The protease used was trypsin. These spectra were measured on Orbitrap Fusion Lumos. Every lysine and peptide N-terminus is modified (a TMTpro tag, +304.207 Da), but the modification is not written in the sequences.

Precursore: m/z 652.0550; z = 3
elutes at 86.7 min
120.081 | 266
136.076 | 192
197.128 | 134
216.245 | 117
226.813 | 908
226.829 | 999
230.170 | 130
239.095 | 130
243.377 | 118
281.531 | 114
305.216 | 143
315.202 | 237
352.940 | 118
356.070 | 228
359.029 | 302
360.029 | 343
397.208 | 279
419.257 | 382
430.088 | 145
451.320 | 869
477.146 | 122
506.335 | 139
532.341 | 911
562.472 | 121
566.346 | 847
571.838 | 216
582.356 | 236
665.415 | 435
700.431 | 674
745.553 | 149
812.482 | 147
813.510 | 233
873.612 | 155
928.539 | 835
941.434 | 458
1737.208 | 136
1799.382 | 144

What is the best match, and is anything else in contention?
NLPALDITFVDK [very high]

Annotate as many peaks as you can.
451.32  y1
566.35  y2
665.42  y3
812.48  y4
419.26  b1
532.34  b2
700.43  b4
813.51  b5
928.54  b6
397.21  int(PALD)
120.08  Imm-F
305.22  whole tag

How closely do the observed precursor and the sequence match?
That is an error of 0.0 ppm, since the calculated m/z is 652.0550.

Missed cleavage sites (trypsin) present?
None present.